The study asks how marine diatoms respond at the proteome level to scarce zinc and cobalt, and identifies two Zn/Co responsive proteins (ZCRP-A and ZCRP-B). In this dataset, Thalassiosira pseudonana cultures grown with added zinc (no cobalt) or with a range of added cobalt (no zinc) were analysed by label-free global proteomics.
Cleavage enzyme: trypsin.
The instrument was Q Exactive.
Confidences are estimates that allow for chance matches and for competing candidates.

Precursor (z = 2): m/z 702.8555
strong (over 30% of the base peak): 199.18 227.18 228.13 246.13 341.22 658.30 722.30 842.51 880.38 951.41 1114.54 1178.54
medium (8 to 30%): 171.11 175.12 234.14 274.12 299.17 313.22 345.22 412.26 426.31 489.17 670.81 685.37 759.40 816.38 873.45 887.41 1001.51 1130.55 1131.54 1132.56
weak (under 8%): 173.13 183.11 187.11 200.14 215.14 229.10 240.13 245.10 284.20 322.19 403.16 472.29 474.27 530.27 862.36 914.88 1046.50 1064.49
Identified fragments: 234.14 y2, 722.30 y6, 880.38 y8, 951.41 y9, 1064.49 y10, 1178.54 y12, 227.18 b2, 284.20 b3, 341.22 b4, 658.30 y6-CH4SO, 816.38 y8-CH4SO, 862.36 y8-H2O, 887.41 y9-CH4SO, 1046.50 y10-H2O, 1114.54 y12-CH4SO, 199.18 a2, 313.22 a4, 171.11 int IG, 228.13 int IGG, 245.10 int PM(ox), 299.17 int GGIA, 403.16 int GTPM(ox), 489.17 int PM(ox)ED
Best candidate: IIGGIAGTPM(ox)EDSK
ID confidence: 99%
Mods: oxidation on M10 | Theoretical neutral mass: 1403.6966 Da | Share of listed intensity explained: 65% | Bonds covered: 7 of 13 | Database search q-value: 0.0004 | Protein match: ATP-dependent zinc metalloprotease FtsH (ftsH, A0A8F0WFV0) | Protein positions: 458-471 | Measured neutral mass: 1403.696 Da